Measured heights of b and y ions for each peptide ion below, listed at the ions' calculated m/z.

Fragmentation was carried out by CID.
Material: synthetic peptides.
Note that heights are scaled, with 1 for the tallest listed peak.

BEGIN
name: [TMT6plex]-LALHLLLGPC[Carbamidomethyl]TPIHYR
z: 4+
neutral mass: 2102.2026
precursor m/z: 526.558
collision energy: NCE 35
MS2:
1100.531 : 0.02 <y9>
1060.708 : 0.02 <b8>
1043.509 : 0.02 <y8>
1003.687 : 0.04 <b7>
946.456 : 0.03 <y7>
890.602 : 0.03 <b6>
814.992 : 0.01 <b13++>
788.924 : 0.02 <y13++>
786.426 : 0.15 <y6>
777.518 : 0.03 <b5>
720.395 : 0.27 <y12++>
709.923 : 0.13 <b11++>
685.378 : 0.66 <y5>
664.434 : 0.63 <b4>
663.853 : 0.35 <y11++>
659.399 : 0.27 <b10++>
643.704 : 0.03 <b15+++>
607.311 : 0.72 <y10++>
589.350 : 0.09 <b14+++>
588.325 : 0.15 <y4>
579.384 : 0.04 <b9++>
563.980 : 0.02 <y14+++>
550.769 : 0.72 <y9++>
530.858 : 0.32 <b8++>
502.347 : 0.28 <b7++>
480.599 : 0.03 <y12+++>
475.241 : 0.26 <y3>
473.732 : 0.05 <y7++>
445.805 : 0.52 <b6++>
442.904 : 0.03 <y11+++>
414.291 : 0.44 <b2>
405.210 : 0.02 <y10+++>
393.716 : 0.04 <y6++>
389.263 : 0.98 <b5++>
367.515 : 0.01 <y9+++>
348.508 : 0.01 <y8+++>
343.254 : 0.32 <b1>
338.182 : 0.09 <y2>
332.721 : 1.00 <b4++>
316.157 : 0.01 <y7+++>
294.666 : 0.01 <y4++>
238.124 : 0.03 <y3++>
175.119 : 0.03 <y1>
END

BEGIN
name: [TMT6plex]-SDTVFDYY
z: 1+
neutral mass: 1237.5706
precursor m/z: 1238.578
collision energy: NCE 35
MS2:
1057.504 : 0.35 <b7>
894.441 : 1.00 <b6>
779.414 : 0.11 <b5>
632.345 : 0.13 <b4>
533.277 : 0.08 <b3>
432.229 : 0.10 <b2>
END

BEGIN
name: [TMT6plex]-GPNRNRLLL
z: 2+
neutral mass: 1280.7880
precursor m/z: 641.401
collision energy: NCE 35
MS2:
1037.617 : 0.03 <b7>
924.533 : 0.03 <b6>
575.854 : 1.00 <b8++>
519.312 : 0.49 <b7++>
462.770 : 0.22 <b6++>
384.244 : 0.03 <b2>
245.186 : 0.02 <y2>
END

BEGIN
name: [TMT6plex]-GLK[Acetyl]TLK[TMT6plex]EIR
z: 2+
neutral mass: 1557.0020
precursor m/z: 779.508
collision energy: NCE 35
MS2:
1383.898 : 0.54 <b8>
1271.825 : 0.47 <y8>
1270.813 : 0.87 <b7>
1158.741 : 0.35 <y7>
1141.771 : 0.18 <b6>
988.635 : 0.44 <y6>
887.588 : 0.26 <y5>
784.513 : 0.07 <b5>
774.503 : 0.09 <y4>
692.452 : 1.00 <b8++>
671.429 : 0.41 <b4>
636.416 : 0.29 <y8++>
635.910 : 0.55 <b7++>
579.874 : 0.10 <y7++>
571.389 : 0.37 <b6++>
570.381 : 0.40 <b3>
494.821 : 0.02 <y6++>
444.297 : 0.05 <y5++>
417.246 : 0.18 <y3>
400.276 : 0.20 <b2>
336.218 : 0.01 <b4++>
288.203 : 0.44 <y2>
287.192 : 0.08 <b1>
END

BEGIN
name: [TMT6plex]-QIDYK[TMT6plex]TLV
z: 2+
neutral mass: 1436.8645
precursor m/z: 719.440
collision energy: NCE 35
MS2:
1207.709 : 0.01 <b6>
1106.661 : 0.02 <b5>
1080.650 : 0.20 <y7>
967.566 : 0.22 <y6>
852.539 : 0.90 <y5>
749.403 : 0.07 <b4>
689.476 : 0.12 <y4>
660.900 : 0.82 <b7++>
604.358 : 0.36 <b6++>
586.340 : 1.00 <b3>
553.834 : 0.26 <b5++>
540.829 : 0.04 <y7++>
471.313 : 0.09 <b2>
358.229 : 0.20 <b1>
345.242 : 0.09 <y4++>
END

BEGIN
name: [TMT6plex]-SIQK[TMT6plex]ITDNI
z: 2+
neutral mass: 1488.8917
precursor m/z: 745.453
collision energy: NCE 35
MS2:
1173.704 : 0.02 <y8>
1060.620 : 0.02 <y7>
1028.687 : 0.02 <b5>
932.561 : 0.02 <y6>
915.603 : 0.01 <b4>
679.906 : 0.42 <b8++>
622.884 : 1.00 <b7++>
565.371 : 0.08 <b6++>
558.345 : 0.02 <b3>
514.847 : 0.07 <b5++>
458.305 : 0.06 <b4++>
430.286 : 0.02 <b2>
317.202 : 0.02 <b1>
END

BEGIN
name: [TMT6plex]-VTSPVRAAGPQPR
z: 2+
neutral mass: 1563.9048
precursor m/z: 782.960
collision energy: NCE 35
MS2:
1390.800 : 0.38 <b12>
1293.748 : 0.85 <b11>
1236.681 : 0.15 <y12>
1165.689 : 0.08 <b10>
1135.633 : 0.08 <y11>
1068.636 : 0.31 <b9>
1048.601 : 0.23 <y10>
1011.615 : 0.23 <b8>
869.541 : 0.38 <b6>
852.480 : 0.15 <y8>
713.440 : 0.92 <b5>
696.379 : 1.00 <y7>
647.377 : 0.92 <b11++>
625.342 : 0.38 <y6>
618.844 : 0.31 <y12++>
614.371 : 0.31 <b4>
583.348 : 0.23 <b10++>
568.320 : 0.38 <y11++>
554.305 : 0.31 <y5>
534.822 : 0.23 <b9++>
517.318 : 0.31 <b3>
497.283 : 0.23 <y4>
430.286 : 0.31 <b2>
329.239 : 0.38 <b1>
272.172 : 0.15 <y2>
END

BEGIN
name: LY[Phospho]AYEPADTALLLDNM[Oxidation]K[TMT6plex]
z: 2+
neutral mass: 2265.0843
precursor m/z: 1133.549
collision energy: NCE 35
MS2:
1890.823 : 0.04 <b16>
1838.941 : 0.04 <y14>
1743.788 : 0.02 <b15>
1675.877 : 0.09 <y13>
1629.745 : 0.05 <b14>
1546.835 : 1.00 <y12>
1514.718 : 0.11 <b13>
1449.782 : 0.03 <y11>
1401.634 : 0.19 <b12>
1378.745 : 0.09 <y10>
1288.550 : 0.16 <b11>
1263.718 : 0.18 <y9>
1175.466 : 0.07 <b10>
1162.670 : 0.16 <y8>
1104.429 : 0.14 <b9>
1091.633 : 0.25 <y7>
1077.007 : 0.06 <y16++>
1003.381 : 0.07 <b8>
978.549 : 0.30 <y6>
955.493 : 0.09 <y15++>
919.974 : 0.03 <y14++>
888.354 : 0.08 <b7>
865.465 : 0.41 <y5>
838.442 : 0.03 <y13++>
817.317 : 0.03 <b6>
773.921 : 0.07 <y12++>
752.381 : 0.24 <y4>
720.264 : 0.31 <b5>
689.876 : 0.01 <y10++>
637.354 : 0.12 <y3>
632.363 : 0.01 <y9++>
591.221 : 0.10 <b4>
523.311 : 0.02 <y2>
428.158 : 0.10 <b3>
376.276 : 0.08 <y1>
357.121 : 0.04 <b2>
END

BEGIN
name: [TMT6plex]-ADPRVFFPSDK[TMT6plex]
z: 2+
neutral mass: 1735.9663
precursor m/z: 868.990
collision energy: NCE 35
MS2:
1361.705 : 0.04 <b10>
1321.747 : 0.09 <y9>
681.356 : 0.02 <b10++>
675.387 : 0.03 <y4>
669.388 : 0.01 <b4>
661.377 : 1.00 <y9++>
416.234 : 0.08 <b2>
376.276 : 0.06 <y1>
END